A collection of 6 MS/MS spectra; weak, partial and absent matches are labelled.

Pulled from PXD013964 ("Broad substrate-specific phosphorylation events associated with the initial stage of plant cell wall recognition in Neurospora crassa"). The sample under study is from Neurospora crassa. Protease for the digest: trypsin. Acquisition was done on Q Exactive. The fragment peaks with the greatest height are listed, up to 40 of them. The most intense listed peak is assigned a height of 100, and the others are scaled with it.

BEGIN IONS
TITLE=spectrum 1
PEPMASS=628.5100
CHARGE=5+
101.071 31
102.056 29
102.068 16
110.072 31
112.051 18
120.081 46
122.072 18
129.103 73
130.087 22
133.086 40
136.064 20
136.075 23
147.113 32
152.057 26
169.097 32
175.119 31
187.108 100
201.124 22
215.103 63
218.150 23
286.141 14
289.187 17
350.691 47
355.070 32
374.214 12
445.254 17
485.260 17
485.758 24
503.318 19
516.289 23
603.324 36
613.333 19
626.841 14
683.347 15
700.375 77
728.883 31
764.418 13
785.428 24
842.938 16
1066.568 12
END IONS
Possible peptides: {"YPLRPHHS(+79.97)LSGGRPASLSTSQEPSAAAQR": "outside chance, 35%", "YPLRPHHSLS(+79.97)GGRPASLSTSQEPSAAAQR": "outside chance, 15%", "YPLRPHHSLSGGRPAS(+79.97)LSTSQEPSAAAQR": "outside chance, 15%", "YPLRPHHSLSGGRPASLS(+79.97)TSQEPSAAAQR": "outside chance, 10%", "another sequence or form": "outside chance, 25%"}
Assignments (top candidate):
  700.375 y7
  350.691 y7²⁺
  603.324 y6
  101.071 imm(Q)
  175.119 y1
  110.072 imm(H)
  102.056 imm(E)
  485.758 b8-H3PO4²⁺
  516.289 y5
  136.075 imm(Y)
  445.254 y4
  683.347 y7-NH3
  764.418 b6
  374.214 b3

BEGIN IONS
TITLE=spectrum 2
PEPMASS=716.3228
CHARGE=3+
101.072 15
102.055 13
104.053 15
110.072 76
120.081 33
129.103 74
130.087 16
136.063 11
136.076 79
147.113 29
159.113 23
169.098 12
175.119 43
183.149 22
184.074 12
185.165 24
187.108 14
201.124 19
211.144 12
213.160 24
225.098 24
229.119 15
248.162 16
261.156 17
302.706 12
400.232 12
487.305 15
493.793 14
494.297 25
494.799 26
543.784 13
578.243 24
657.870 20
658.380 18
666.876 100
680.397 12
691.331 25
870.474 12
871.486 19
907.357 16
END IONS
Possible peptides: {"SVSTHS(+79.97)LDVYSSIISDDNK": "outside chance, 35%", "SVS(+79.97)THSLDVYSSIISDDNK": "outside chance, 25%", "S(+79.97)VSTHSLDVYSSIISDDNK": "outside chance, 15%", "SVST(+79.97)HSLDVYSSIISDDNK": "outside chance, 10%", "another sequence or form": "outside chance, 15%"}
Assignments (top candidate):
  136.076 imm(Y)
  110.072 imm(H)
  129.103 y1-H2O
  147.113 y1
  691.331 y6
  578.243 y5
  159.113 a2
  261.156 y2
  130.087 y1-NH3
  907.357 b8
  187.108 b2
  169.098 b2-H2O

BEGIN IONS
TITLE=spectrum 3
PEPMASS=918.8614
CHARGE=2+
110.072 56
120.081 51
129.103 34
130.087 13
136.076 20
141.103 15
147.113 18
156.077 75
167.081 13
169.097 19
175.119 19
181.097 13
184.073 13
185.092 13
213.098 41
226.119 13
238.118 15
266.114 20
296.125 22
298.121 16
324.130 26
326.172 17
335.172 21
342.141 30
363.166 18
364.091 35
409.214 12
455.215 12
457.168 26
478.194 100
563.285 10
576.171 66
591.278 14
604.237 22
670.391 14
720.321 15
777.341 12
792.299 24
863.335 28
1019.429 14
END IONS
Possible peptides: {"(-17.03)-QAT(+79.97)PDLEGVAGMFDEGH": "secure, 99%"}
Assignments:
  478.194 b5-H3PO4
  156.077 y1
  576.171 b5
  110.072 imm(H)
  120.081 imm(F)
  213.098 y2
  364.091 b3
  342.141 y3
  863.335 y8
  324.130 y3-H2O
  457.168 y4
  792.299 y7
  604.237 y5
  266.114 b3-H3PO4
  363.166 b4-H3PO4
  326.172 internal-PDL
  720.321 b7-H3PO4
  591.278 b6-H3PO4
  1019.429 y10
  455.215 internal-PDLE
  777.341 b8-H3PO4

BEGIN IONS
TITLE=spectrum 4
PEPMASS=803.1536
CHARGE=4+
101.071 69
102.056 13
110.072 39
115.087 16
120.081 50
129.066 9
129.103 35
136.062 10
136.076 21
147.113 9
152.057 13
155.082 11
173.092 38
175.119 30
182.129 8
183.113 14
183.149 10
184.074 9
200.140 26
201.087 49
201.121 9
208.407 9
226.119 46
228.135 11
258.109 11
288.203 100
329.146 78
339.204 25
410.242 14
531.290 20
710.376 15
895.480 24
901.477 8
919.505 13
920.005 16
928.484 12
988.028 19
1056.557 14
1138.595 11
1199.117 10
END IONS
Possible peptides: {"AEQVPQLAYHHSAFLPRPAS(+79.97)IAVDQDLR": "favoured, 80%", "AEQVPQLAYHHS(+79.97)AFLPRPASIAVDQDLR": "outside chance, 5%"}
Assignments (top candidate):
  288.203 y2
  329.146 b3
  101.071 imm(Q)
  120.081 imm(F)
  201.087 b2
  226.119 internal-PQ
  110.072 imm(H)
  173.092 a2
  175.119 y1
  200.140 internal-QV-CO
  339.204 internal-PQL
  136.076 imm(Y)
  531.290 y4
  988.028 y18-H3PO4²⁺
  920.005 y17-H3PO4²⁺+i
  1056.557 y19-H3PO4²⁺
  410.242 internal-PQLA
  919.505 y17-H3PO4²⁺
  102.056 imm(E)
  258.109 internal-EQ
  228.135 internal-QV

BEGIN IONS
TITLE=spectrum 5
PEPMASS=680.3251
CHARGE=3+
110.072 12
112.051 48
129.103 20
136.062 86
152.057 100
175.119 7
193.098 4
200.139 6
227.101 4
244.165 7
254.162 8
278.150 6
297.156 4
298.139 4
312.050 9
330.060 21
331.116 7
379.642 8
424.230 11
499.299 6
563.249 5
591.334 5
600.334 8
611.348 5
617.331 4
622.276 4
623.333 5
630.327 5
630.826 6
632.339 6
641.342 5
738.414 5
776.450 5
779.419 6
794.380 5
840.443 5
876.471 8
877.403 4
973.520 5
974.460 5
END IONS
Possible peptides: {"KAQSPVPEAKS(+79.97)PTVQS(+79.97)PK": "uncertain, 50%", "KAQSPVPEAKS(+79.97)PT(+79.97)VQSPK": "outside chance, 10%", "another sequence or form": "uncertain, 40%"}
Assignments (top candidate):
  129.103 y1-H2O
  244.165 y2
  200.139 b2
  738.414 y7-H3PO4
  611.348 b6

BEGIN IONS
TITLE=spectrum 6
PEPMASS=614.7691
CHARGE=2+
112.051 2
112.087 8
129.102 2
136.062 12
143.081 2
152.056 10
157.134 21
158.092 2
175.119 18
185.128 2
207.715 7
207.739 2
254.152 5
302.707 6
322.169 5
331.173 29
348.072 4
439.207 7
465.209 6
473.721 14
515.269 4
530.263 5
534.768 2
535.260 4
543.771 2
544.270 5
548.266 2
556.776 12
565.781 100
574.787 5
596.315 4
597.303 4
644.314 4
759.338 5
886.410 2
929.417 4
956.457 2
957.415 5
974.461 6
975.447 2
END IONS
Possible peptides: {"AIS(+79.97)TDESNRR": "probable, 95%"}
Assignments:
  565.781 parent-H3PO4²⁺
  331.173 y5²⁺
  157.134 a2
  175.119 y1
  473.721 y8-H3PO4²⁺
  112.087 imm(R-NH3)
  439.207 y7²⁺
  530.263 y9-H3PO4²⁺
  322.169 y5-H2O²⁺
  254.152 b3-H3PO4
  759.338 y6-NH3
  515.269 y4-NH3
  644.314 y5-NH3
  185.128 b2
  956.457 b9-H3PO4
  158.092 y1-NH3